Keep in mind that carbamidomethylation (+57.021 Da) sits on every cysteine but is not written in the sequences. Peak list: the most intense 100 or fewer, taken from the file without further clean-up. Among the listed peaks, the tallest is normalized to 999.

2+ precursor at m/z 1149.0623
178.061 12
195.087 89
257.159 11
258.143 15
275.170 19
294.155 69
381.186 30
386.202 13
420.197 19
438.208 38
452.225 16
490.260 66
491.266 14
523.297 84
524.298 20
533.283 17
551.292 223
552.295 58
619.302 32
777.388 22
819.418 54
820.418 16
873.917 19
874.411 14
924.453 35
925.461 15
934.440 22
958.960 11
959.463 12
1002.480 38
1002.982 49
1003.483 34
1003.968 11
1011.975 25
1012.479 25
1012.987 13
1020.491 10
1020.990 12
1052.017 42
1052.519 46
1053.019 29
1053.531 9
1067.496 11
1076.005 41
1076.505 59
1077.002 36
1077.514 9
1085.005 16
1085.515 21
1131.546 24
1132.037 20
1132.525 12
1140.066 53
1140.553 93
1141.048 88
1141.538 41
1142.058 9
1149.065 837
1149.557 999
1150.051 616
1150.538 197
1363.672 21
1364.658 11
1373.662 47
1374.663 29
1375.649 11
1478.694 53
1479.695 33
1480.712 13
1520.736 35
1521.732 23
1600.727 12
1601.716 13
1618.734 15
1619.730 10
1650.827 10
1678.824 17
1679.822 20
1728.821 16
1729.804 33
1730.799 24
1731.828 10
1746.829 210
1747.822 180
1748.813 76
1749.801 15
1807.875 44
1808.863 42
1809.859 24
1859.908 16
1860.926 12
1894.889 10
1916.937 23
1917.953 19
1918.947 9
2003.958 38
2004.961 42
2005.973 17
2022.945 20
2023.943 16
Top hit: GHVSGLPEFPARDDSIESQQK
Posterior probability: 99%
Also possible: none
Modified residues: none
Elemental formula: C98H153N29O35
Precursor mass error: +0.7 ppm
Matched intensity: 88%
Backbone bonds with an ion: 14 of 20
Source protein: Uncharacterized protein (A0A7M7Q3P4)
Location: 895-915
Organism: Nasonia vitripennis
Fragment annotation: 1149.557 is prec++ iso1, 1149.065 is prec++, 1150.051 is prec++ iso2, 551.292 is b6, 1746.829 is y15, 1747.822 is y15 iso1, 1140.553 is prec-NH3++, 195.087 is b2, 1141.048 is prec-NH3++ iso1, 523.297 is a6, 1748.813 is y15 iso2, 294.155 is b3, 490.260 is y4, 1076.505 is b20++ iso1, 552.295 is b6 iso1, 819.418 is y7, 1478.694 is b14, 1002.982 is y18++ iso1, 1373.662 is y12, 1052.519 is y19++ iso1, 1052.017 is y19++, 2004.961 is y18 iso1, 1076.005 is b20++, 2003.958 is y18, 438.208 is b5, 1002.480 is y18++, 1077.002 is b20++ iso2, 924.453 is b9, 1520.736 is y13, 1003.483 is y18++ iso2, 1479.695 is b14 iso1, 1729.804 is y15-NH3, 619.302 is y5, 381.186 is b4, 1053.019 is y19++ iso2, 1374.663 is y12 iso1, 1011.975 is b19++, 1012.479 is b19++ iso1, 1730.799 is y15-NH3 iso1, 1916.937 is y17, 1521.732 is y13 iso1, 777.388 is b8, 934.440 is y8, 1363.672 is b13, 524.298 is a6 iso1, 2022.945 is b19, 1679.822 is b16 iso1, 275.170 is y2, 420.197 is b5-H2O, 873.917 is y15++, 1917.953 is y17 iso1, 1678.824 is b16, 533.283 is b6-H2O, 2005.973 is y18 iso2, 820.418 is y7 iso1, 1728.821 is y15-H2O, 1859.908 is y16, 2023.943 is b19 iso1, 1749.801 is y15 iso3, 925.461 is b9 iso1, 258.143 is y2-NH3, 874.411 is y15++ iso1, 491.266 is y4 iso1, 386.202 is y3-NH3, 1012.987 is b19++ iso2, 1860.926 is y16 iso1, 959.463 is y17++ iso1, 1067.496 is b20-NH3++, 257.159 is y2-H2O, 958.960 is y17++, 1650.827 is a16, 1894.889 is b18, 1918.947 is y17 iso2

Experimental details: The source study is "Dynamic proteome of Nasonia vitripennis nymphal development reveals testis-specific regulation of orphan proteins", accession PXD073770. Organism: Nasonia vitripennis. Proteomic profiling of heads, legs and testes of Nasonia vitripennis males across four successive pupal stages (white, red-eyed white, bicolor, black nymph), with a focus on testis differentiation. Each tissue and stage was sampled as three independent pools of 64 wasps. Enzyme: trypsin. Note that the instrument was Q Exactive HF.